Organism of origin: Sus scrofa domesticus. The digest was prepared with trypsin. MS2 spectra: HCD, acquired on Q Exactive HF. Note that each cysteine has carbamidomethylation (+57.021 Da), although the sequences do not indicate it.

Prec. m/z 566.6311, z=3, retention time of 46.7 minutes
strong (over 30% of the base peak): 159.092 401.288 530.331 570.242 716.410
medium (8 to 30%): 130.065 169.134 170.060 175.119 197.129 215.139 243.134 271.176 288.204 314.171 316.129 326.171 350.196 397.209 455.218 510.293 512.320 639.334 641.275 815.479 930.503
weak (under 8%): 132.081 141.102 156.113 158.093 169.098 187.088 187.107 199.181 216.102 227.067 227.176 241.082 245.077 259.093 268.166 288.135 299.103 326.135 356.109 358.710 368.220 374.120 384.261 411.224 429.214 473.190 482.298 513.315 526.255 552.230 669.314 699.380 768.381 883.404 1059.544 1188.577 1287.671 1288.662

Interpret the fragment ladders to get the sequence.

The precursor at m/z 566.6311 with charge 3+ has a neutral mass of 1696.871 Da.

The y series is read from the C-terminus and starts from water plus a proton (19.018):
y1 175.119: +156.101 = R
y2 288.204: +113.085 = L/I
y3 401.288: +113.084 = L/I
y4 530.331: +129.043 = E
y5 716.410: +186.079 = W
y6 815.479: +99.069 = V
y7 930.503: +115.024 = D
y8 1059.544: +129.041 = E
y10 1287.671: +228.127 = a mass that would fit D + L/I, or E + V
Gap from the last y ion to MH+: 410.21 = an open gap

b ladder (N-terminus first), start = proton (1.007):
b2 243.134: +242.127 = a mass that would fit E + L/I, or K + N
b3 314.171: +71.037 = A
b4 411.224: +97.053 = P
b5 510.293: +99.069 = V
b6 639.334: +129.041 = E
b7 768.381: +129.047 = E
b8 883.404: +115.023 = D

So far the sequence reads (242.127 Da)APVEEDVWELLR, with masses in place of the unread parts. L is written for L/I.

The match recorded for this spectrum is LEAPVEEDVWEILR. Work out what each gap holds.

The gap of 242.127 is LE, calculated 242.127.
Total: 1696.867 Da calculated, 1696.871 Da from the precursor.

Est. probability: 0.99
Fragment annotation:
mz,ion
141.102,AP-CO internal
158.093,y1-NH3
159.092,immonium W
169.098,AP internal
169.134,PV-CO internal
175.119,y1
197.129,PV internal
199.181,IL-CO internal
215.139,a2
227.067,ED-H2O internal
227.176,IL internal
241.082,EE-H2O internal
243.134,b2
245.077,ED internal
259.093,EE internal
268.166,APV internal
271.176,y2-NH3
288.135,WE-CO internal
288.204,y2
314.171,b3
316.129,WE internal
326.171,PVE internal
350.196,y5-NH3++
356.109,EED-H2O internal
358.710,y5++
374.120,EED internal
384.261,y3-NH3
397.209,EAPV internal
401.288,y3
411.224,b4
429.214,WEI internal
455.218,PVEE internal
473.190,VEED internal
482.298,a5
510.293,b5
512.320,y4-H2O
530.331,y4
570.242,PVEED internal
639.334,b6
669.314,PVEEDV internal
699.380,y5-NH3
716.410,y5
768.381,b7
815.479,y6
883.404,b8
930.503,y7
1059.544,y8
1287.671,y10